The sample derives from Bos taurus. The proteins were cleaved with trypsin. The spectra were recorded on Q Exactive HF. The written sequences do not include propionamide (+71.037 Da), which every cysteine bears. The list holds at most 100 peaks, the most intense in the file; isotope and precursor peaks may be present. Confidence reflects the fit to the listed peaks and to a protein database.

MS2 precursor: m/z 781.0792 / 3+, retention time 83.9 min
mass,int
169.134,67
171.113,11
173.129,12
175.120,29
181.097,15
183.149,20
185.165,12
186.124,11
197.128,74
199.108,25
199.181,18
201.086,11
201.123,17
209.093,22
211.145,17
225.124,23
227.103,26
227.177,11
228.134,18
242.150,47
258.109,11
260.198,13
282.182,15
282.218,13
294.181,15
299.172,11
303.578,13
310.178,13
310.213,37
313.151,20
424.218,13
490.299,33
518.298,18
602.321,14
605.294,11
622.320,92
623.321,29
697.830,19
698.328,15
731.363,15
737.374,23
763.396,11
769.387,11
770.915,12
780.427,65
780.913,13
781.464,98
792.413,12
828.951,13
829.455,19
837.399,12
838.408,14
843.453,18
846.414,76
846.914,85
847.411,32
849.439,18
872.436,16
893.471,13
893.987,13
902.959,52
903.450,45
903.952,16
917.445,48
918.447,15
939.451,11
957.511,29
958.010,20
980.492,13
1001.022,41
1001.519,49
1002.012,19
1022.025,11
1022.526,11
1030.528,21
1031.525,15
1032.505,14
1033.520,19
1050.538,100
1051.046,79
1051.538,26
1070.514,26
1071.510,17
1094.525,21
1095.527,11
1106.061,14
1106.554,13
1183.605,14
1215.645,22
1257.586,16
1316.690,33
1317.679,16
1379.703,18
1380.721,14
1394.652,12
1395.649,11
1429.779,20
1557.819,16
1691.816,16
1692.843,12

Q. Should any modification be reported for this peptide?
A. Nope.

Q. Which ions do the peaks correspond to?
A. 175.120 y1, 225.124 b2-NH3, 242.150 b2, 258.109 internal-EGA, 299.172 b3, 602.321 y5, 731.363 y6, 770.915 y13-NH3++, 828.951 y14++, 829.455 y14++ M+1, 893.471 y15++, 917.445 y7, 918.447 y7 M+1, 957.511 y17++, 958.010 y17++ M+1, 1022.025 y18++, 1022.526 y18++ M+1, 1030.528 y8, 1031.525 y8 M+1, 1050.538 y19++, 1051.046 y19++ M+1, 1051.538 y19++ M+2, 1106.061 y20-NH3++, 1106.554 y20-NH3++ M+1, 1183.605 b12, 1215.645 y10, 1316.690 y11, 1429.779 y12, 1557.819 y13

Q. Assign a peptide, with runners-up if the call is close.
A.
- LQGEGAEVQLTGKIWEEANLR | 0.99